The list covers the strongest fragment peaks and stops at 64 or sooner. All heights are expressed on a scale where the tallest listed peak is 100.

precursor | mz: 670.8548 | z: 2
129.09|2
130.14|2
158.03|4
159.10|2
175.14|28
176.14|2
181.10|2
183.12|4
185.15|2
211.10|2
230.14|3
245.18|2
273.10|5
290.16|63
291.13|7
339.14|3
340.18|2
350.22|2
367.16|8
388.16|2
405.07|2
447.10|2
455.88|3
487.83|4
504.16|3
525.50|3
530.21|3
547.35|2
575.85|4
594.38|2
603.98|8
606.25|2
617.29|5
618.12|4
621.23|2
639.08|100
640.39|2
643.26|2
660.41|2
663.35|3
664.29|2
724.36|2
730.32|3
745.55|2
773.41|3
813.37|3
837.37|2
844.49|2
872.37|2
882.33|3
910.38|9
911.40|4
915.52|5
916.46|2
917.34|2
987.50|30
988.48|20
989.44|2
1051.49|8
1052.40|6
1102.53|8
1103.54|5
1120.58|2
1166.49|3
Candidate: [Ammonia-loss]-QVRPM[Oxidation]LLVDDR
Posterior probability: 0.99
Monoisotopic mass: 1339.6918 Da | Precursor mass error: +2.4 ppm | Matched intensity: 37% | Bond coverage: 7 of 10 | Species: Mus musculus | Observed mass: 1339.695 Da
Annotation: 158.03 y1-NH3; 175.14 y1; 183.12 a2; 211.10 b2; 273.10 y2-NH3; 290.16 y2; 339.14 a3; 350.22 b3-NH3; 367.16 b3; 388.16 y3-NH3; 447.10 b4-NH3; 487.83 y8++; 504.16 y4; 617.29 y5; 724.36 b6; 730.32 y6; 837.37 b7; 1051.49 b9; 1052.40 b9 isotope; 1166.49 b10

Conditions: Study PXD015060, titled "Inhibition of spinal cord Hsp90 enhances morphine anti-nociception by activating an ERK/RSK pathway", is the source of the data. The analysed material came from Mus musculus. Conditions of this sample: material: spinal cord lysate; extract: SDS-PAGE gel slice, in-gel trypsin digest. Which instrument? Orbitrap Fusion Lumos. Fragment m/z values are accurate only to about 0.5.